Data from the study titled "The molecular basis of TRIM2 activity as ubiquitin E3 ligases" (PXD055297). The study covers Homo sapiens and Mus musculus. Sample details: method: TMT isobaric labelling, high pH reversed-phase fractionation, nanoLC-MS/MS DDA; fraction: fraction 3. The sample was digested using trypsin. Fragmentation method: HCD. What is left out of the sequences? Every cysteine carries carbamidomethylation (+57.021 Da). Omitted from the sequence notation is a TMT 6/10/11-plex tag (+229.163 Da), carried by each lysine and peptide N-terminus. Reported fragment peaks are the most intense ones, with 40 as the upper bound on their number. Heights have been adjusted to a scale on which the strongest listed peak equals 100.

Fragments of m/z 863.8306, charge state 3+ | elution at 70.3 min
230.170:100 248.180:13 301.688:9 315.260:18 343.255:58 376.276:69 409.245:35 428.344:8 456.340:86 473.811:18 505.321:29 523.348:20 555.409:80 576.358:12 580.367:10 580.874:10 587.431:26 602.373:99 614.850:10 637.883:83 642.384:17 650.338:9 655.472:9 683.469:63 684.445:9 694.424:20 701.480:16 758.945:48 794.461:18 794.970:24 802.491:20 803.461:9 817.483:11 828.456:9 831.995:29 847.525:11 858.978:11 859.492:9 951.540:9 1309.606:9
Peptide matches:
1) KPYVVNDLEAEASLPEK 99%
Formula: C109[13C]12H196N23[15N]3O35; Precursor error: +1.1 ppm; Share of listed intensity explained: 53%; Cleavages seen: 13 of 16; Protein: Nucleolar protein 16 (Nop16, Q9CPT5); Position in protein: 90-106; Species: Mus musculus; Order not fixed by the main ion series: P2-V4, S13-L14
Fragment annotation: 230.17 [intact tag]; 602.37 [y3]; 637.88 [b7^2]; 376.28 [y1]; 758.95 [b9^2]; 505.32 [y2]; 587.43 [b1]; 794.97 [b10^2+i]; 694.42 [b8^2]; 523.35 [b5^2]; 802.49 [y5]; 794.46 [b10^2]; 473.81 [b4^2]; 858.98 [b11^2]; 580.87 [b6^2+i]; 580.37 [b6^2]; 301.69 [y3^2]